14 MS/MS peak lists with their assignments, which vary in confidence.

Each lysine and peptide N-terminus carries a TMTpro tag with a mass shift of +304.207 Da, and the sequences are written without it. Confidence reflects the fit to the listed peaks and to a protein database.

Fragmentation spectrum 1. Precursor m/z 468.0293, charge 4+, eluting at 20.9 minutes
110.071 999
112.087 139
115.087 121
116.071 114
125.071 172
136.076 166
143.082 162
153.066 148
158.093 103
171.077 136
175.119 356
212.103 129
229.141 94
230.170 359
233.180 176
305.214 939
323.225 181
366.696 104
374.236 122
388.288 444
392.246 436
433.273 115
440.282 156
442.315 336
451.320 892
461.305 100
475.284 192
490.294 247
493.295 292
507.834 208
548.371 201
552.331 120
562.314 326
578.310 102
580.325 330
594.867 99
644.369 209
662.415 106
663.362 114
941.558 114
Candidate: STSTSSMKK (99%)
Molecular formula: C61[13C]21H144N14[15N]6O25S
Monoisotopic mass: 1868.0859 Da
Mass error: +1.2 ppm
Bond coverage: 7 of 8
Organism: Homo sapiens
Residues whose order the peaks leave open: none
Interpreted peaks: 305.214 is intact tag, 392.246 is b1, 442.315 is y2(2+), 451.320 is y1, 475.284 is b2-H2O, 493.295 is b2, 507.834 is y3(2+), 552.331 is a3, 562.314 is b3-H2O, 580.325 is b3, 594.867 is y5(2+), 663.362 is b4-H2O

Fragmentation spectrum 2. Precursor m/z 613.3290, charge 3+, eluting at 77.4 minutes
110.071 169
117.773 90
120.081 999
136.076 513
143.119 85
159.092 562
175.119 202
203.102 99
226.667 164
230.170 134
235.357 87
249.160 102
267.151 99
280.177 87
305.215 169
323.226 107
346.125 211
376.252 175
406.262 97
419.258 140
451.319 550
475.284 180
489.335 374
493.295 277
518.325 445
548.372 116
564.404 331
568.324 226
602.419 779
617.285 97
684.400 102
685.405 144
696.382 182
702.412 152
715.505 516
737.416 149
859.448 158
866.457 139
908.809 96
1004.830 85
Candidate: TSPFELYQFFVR (99%)
Molecular formula: C83[13C]7H129N17[15N]2O22
Monoisotopic mass: 1836.9735 Da
Mass error: -4.5 ppm
Bond coverage: 8 of 11
Organism: Homo sapiens
Residues whose order the peaks leave open: P3-F4, F9-V11
Interpreted peaks: 120.081 is imm(F), 136.076 is imm(Y), 175.119 is y1, 305.215 is intact tag, 406.262 is b1, 475.284 is b2-H2O, 493.295 is b2, 568.324 is y4, 696.382 is y5, 737.416 is b4, 859.448 is y6, 866.457 is b5

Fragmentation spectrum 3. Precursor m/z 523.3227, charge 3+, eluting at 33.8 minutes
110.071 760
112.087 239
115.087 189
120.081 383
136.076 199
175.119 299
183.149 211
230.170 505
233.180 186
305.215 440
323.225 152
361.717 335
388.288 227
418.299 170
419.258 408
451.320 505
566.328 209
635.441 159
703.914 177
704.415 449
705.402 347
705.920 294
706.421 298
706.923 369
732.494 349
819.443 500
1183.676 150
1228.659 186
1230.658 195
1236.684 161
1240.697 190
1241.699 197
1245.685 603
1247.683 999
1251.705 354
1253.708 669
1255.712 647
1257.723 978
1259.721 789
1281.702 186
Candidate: NFRNPLAK (99%)
Molecular formula: C59[13C]14H120N16[15N]4O17
Monoisotopic mass: 1566.9491 Da
Mass error: -1.8 ppm
Bond coverage: 6 of 7
Organism: Homo sapiens
Residues whose order the peaks leave open: L6-A7
Interpreted peaks: 112.087 is imm(R-NH3), 120.081 is imm(F), 305.215 is intact tag, 361.717 is b3(2+), 419.258 is b1, 451.320 is y1, 566.328 is b2, 635.441 is y3, 704.415 is b3-H2O, 705.402 is b3-NH3, 732.494 is y4, 819.443 is b4-NH3

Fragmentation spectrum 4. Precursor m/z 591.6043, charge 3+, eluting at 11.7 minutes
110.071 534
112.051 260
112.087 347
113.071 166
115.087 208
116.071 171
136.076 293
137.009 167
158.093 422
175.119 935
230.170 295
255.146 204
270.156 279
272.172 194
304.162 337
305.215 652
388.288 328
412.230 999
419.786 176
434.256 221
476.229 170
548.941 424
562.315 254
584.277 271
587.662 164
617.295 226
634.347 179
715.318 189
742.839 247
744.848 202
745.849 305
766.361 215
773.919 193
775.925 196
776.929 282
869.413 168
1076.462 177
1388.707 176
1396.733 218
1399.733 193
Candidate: EQEMRM[+15.9949]GDM[+15.9949]GPR (45%) / EQEM[+15.9949]RMGDM[+15.9949]GPR (45%) / another sequence or form (10%)
Same sequence; the site is what is uncertain.
Organism: Homo sapiens
Interpreted peaks for the leading candidate: 112.087 is imm(R-NH3), 158.093 is y1-NH3, 175.119 is y1, 255.146 is y2-NH3, 272.172 is y2, 305.215 is intact tag, 412.230 is y4-CH4SO, 434.256 is b1, 476.229 is y4, 562.315 is b2, 584.277 is y6-CH4SO

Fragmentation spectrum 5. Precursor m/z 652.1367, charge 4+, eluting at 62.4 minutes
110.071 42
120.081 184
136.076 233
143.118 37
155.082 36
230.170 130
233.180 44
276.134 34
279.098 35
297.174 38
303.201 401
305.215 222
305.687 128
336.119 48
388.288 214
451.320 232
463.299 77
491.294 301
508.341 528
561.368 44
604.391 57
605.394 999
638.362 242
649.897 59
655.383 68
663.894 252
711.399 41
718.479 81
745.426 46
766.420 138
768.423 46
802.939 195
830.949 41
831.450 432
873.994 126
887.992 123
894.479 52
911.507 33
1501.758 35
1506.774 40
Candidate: WFQQKYDGIILPGK (99%)
Molecular formula: C106[13C]21H196N22[15N]6O29
Monoisotopic mass: 2604.5250 Da
Mass error: -2.8 ppm
Bond coverage: 13 of 13
Organism: Homo sapiens
Residues whose order the peaks leave open: none
Interpreted peaks: 120.081 is imm(F), 136.076 is imm(Y), 155.082 is int. PG, 276.134 is int. FQ, 279.098 is int. YD, 303.201 is y3(2+), 305.215 is intact tag, 336.119 is int. YDG, 451.320 is y1, 463.299 is a1, 491.294 is b1, 508.341 is y2, 561.368 is int. QK, 605.394 is y3, 638.362 is b2, 655.383 is b5-NH3(2+), 663.894 is b5(2+), 711.399 is int. KYD, 718.479 is y4, 745.426 is b6(2+), 766.420 is b3, 768.423 is int. KYDG, 802.939 is b7(2+), 831.450 is b8(2+), 887.992 is b9(2+), 894.479 is b4

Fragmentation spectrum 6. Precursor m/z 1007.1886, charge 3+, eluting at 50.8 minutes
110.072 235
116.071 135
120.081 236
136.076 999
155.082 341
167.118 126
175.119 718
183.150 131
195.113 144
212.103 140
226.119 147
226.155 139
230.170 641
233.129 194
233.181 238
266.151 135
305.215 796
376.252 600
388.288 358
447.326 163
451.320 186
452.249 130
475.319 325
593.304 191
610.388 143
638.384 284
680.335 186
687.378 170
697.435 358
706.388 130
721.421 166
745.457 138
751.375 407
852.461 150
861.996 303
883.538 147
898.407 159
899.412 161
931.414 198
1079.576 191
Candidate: AVYM[+15.9949]MPTEGDDSSKSVPLALQR (50%) / AVYMM[+15.9949]PTEGDDSSKSVPLALQR (35%)
Same sequence; the site is what is uncertain.
Organism: Homo sapiens
Interpreted peaks for the leading candidate: 136.076 is imm(Y), 175.119 is y1, 305.215 is intact tag, 376.252 is b1, 447.326 is a2, 475.319 is b2, 610.388 is a3, 638.384 is b3, 697.435 is y6, 721.421 is b4-CH4SO, 745.457 is y11(2+), 852.461 is b5-CH4SO, 883.538 is y8

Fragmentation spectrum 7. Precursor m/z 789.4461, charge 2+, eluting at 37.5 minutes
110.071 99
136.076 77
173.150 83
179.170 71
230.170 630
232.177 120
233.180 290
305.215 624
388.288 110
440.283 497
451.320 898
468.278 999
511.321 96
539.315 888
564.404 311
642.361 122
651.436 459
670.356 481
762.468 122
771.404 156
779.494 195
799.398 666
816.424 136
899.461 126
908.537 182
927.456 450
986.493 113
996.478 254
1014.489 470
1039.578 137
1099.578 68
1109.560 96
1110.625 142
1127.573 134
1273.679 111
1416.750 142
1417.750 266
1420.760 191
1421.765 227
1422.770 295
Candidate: YAMEQSIK (99%)
Molecular formula: C58[13C]14H118N12[15N]4O20S
Monoisotopic mass: 1576.8780 Da
Mass error: -0.2 ppm
Bond coverage: 7 of 7
Organism: Homo sapiens
Residues whose order the peaks leave open: none
Interpreted peaks: 136.076 is imm(Y), 305.215 is intact tag, 440.283 is a1, 451.320 is y1, 468.278 is b1, 511.321 is a2, 539.315 is b2, 564.404 is y2, 642.361 is a3, 651.436 is y3, 670.356 is b3, 762.468 is y4-NH3, 771.404 is a4, 779.494 is y4, 799.398 is b4, 899.461 is a5, 908.537 is y5, 927.456 is b5, 986.493 is a6, 996.478 is b6-H2O, 1014.489 is b6, 1039.578 is y6, 1099.578 is a7, 1109.560 is b7-H2O, 1110.625 is y7, 1127.573 is b7

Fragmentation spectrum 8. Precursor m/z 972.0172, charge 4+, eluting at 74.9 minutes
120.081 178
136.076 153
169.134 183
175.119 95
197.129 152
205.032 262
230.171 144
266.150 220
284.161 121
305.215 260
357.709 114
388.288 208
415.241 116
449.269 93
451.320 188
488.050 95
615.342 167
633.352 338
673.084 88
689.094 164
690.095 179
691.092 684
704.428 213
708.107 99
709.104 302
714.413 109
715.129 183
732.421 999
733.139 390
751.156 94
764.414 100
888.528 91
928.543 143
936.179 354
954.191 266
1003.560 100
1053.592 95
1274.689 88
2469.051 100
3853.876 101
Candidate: SGPSVPVSVQTKDDVYEAFM[+15.9949]KEMEGLL (30%) / SGPSVPVSVQTKDDVYEAFMKEM[+15.9949]EGLL (30%) / another sequence or form (40%)
Same sequence; the site is what is uncertain.
Interpreted peaks for the leading candidate: 120.081 is imm(F), 136.076 is imm(Y), 266.150 is int. PSV-H2O, 284.161 is int. PSV, 305.215 is intact tag, 449.269 is b2, 615.342 is b4-H2O, 633.352 is b4, 704.428 is a5, 714.413 is b5-H2O, 732.421 is b5, 764.414 is int. TKDD, 888.528 is b12(2+), 928.543 is b7, 1003.560 is b14(2+)

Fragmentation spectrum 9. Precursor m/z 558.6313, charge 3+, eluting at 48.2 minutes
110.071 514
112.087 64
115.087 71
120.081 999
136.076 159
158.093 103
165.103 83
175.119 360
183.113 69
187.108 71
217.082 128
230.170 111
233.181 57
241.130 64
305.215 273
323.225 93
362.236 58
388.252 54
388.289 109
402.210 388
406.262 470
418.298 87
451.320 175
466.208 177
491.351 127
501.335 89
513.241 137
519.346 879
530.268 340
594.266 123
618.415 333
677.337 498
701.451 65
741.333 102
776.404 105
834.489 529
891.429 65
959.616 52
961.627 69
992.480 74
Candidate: TIVTDVFQGSM[+15.9949]R (99%)
Molecular formula: C66[13C]7H121N17[15N]2O23S
Monoisotopic mass: 1672.8779 Da
Mass error: -3.5 ppm
Bond coverage: 8 of 11
Organism: Homo sapiens
Residues whose order the peaks leave open: T4-D5, G9-M11
Interpreted peaks: 112.087 is imm(R-NH3), 120.081 is imm(F), 158.093 is y1-NH3, 175.119 is y1, 217.082 is int. TD, 305.215 is intact tag, 402.210 is y4-CH4SO, 406.262 is b1, 466.208 is y4, 491.351 is a2, 501.335 is b2-H2O, 519.346 is b2, 530.268 is y5-CH4SO, 594.266 is y5, 618.415 is b3, 677.337 is y6-CH4SO, 701.451 is b4-H2O, 741.333 is y6, 776.404 is y7-CH4SO, 834.489 is b5, 891.429 is y8-CH4SO, 992.480 is y9-CH4SO

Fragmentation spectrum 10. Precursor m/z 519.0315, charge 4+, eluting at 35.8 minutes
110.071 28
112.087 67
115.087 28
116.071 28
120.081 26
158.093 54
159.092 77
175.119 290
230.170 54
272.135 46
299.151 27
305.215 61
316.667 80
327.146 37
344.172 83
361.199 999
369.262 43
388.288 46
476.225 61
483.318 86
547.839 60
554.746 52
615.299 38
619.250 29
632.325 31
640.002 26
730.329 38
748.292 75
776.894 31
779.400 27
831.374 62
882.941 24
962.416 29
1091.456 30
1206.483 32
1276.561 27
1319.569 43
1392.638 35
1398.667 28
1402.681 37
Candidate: KLDEMTDRDWR (99%)
Molecular formula: C77[13C]14H147N21[15N]4O27S
Monoisotopic mass: 2072.0970 Da
Mass error: -0.1 ppm
Bond coverage: 7 of 10
Organism: Homo sapiens
Residues whose order the peaks leave open: L2-D3, M5-D7
Interpreted peaks: 112.087 is imm(R-NH3), 158.093 is y1-NH3, 159.092 is imm(W), 175.119 is y1, 272.135 is int. DR, 305.215 is intact tag, 316.667 is y4(2+), 344.172 is y2-NH3, 361.199 is y2, 369.262 is b1(2+), 476.225 is y3, 483.318 is b3(2+), 547.839 is b4(2+), 554.746 is y8(2+), 615.299 is y4-NH3, 632.325 is y4, 730.329 is y5-NH3, 831.374 is y6-NH3, 962.416 is y7-NH3, 1091.456 is y8-NH3, 1206.483 is y9-NH3, 1319.569 is y10-NH3

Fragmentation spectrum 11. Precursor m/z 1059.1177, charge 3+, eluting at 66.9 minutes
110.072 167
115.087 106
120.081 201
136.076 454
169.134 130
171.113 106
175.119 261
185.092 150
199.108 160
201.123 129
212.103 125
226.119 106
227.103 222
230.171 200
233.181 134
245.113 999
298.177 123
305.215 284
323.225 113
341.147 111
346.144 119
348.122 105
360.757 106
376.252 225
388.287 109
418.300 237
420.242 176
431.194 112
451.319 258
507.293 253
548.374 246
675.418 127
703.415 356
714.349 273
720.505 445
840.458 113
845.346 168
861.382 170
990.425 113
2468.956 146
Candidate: DMYM[+15.9949]ESEGGDGYLAPENGYLM[+15.9949]EAAPE (60%) / another sequence or form (40%)
Interpreted peaks: 136.076 is imm(Y), 227.103 is y2-H2O, 245.113 is y2, 305.215 is intact tag, 341.147 is int. PEN, 348.122 is int. M[+15.9949]EA, 420.242 is b1, 714.349 is b3, 861.382 is b4, 990.425 is b5

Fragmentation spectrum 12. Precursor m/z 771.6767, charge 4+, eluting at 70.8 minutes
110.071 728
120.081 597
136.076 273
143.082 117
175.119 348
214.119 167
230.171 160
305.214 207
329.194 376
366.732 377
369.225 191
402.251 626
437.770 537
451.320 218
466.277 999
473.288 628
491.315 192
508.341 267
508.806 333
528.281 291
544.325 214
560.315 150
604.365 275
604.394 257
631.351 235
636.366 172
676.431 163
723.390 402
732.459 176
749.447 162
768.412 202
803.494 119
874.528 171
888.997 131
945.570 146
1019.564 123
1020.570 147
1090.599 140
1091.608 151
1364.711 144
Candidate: SGENFKLLYDLADQLHAAVGASR (90%)
Molecular formula: C125[13C]14H221N33[15N]4O41
Monoisotopic mass: 3082.6697 Da
Mass error: +2.6 ppm
Bond coverage: 6 of 22
Organism: Homo sapiens
Residues whose order the peaks leave open: S1-K6, Y9-L15, A18-S22
Interpreted peaks: 110.071 is imm(H), 120.081 is imm(F), 136.076 is imm(Y), 175.119 is y1, 305.214 is intact tag, 560.315 is y6, 631.351 is y7, 636.366 is b6(2+), 749.447 is b8(2+), 768.412 is y8

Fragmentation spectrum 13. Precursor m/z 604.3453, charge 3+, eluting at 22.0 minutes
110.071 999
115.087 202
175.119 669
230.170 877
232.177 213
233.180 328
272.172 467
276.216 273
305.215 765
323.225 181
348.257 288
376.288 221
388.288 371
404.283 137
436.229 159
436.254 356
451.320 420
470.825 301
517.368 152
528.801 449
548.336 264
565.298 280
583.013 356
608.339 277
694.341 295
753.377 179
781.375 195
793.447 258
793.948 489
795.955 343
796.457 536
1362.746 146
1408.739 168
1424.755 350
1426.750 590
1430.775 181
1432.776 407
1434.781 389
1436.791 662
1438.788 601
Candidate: MEESM[+15.9949]KK (90%)
Molecular formula: C59[13C]21H138N12[15N]6O23S2
Monoisotopic mass: 1810.0150 Da
Mass error: -0.5 ppm
Bond coverage: 5 of 6
Organism: Homo sapiens
Residues whose order the peaks leave open: M5-K6
Interpreted peaks: 305.215 is intact tag, 436.254 is b1, 451.320 is y1, 565.298 is b2, 583.013 is prec-CH4SO(3+), 694.341 is b3, 753.377 is a4, 781.375 is b4

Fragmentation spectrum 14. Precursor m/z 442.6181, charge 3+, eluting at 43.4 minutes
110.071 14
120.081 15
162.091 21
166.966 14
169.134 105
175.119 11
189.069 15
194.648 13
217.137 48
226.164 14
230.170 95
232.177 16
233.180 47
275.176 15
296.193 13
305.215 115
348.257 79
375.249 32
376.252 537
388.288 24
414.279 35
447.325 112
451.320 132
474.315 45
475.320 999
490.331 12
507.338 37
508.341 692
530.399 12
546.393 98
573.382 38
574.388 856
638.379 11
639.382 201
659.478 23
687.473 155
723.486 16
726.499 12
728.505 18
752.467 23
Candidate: AVVLMGK (99%)
Molecular formula: C48[13C]14H110N10[15N]4O14S
Monoisotopic mass: 1324.8398 Da
Mass error: -5.5 ppm
Bond coverage: 6 of 6
Organism: Homo sapiens
Residues whose order the peaks leave open: none
Interpreted peaks: 189.069 is int. MG, 226.164 is y1(2+), 305.215 is intact tag, 348.257 is a1, 376.252 is b1, 447.325 is a2, 451.320 is y1, 475.320 is b2, 490.331 is y2-H2O, 508.341 is y2, 546.393 is a3, 574.388 is b3, 639.382 is y3, 659.478 is a4, 687.473 is b4, 752.467 is y4

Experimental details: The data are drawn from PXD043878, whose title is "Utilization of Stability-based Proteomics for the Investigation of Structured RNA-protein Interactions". The sample originates from Homo sapiens. Recorded for this sample: strain: LNCaP; material: nuclear lysate. For digestion, trypsin was used. MS/MS on Orbitrap Exploris 480, fragmentation by HCD.